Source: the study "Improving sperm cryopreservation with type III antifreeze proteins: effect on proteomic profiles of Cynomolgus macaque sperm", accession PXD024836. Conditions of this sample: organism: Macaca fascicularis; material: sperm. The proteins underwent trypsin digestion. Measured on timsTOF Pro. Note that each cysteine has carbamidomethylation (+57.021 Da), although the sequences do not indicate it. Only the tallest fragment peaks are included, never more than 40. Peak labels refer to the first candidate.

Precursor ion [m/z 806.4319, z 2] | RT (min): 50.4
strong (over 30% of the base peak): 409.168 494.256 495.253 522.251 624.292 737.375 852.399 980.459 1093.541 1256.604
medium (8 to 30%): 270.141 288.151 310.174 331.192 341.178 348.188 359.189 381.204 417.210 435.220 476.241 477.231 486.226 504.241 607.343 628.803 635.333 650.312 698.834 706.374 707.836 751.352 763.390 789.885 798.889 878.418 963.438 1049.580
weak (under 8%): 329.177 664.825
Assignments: 1049.580: y9 | 706.374: y12++ +QYA | 329.177: b3 +TVQ
Best hit: TVQYAGLLHHLTMK
ID confidence: 0.35
Also possible: none
Precursor neutral mass: 1610.849 Da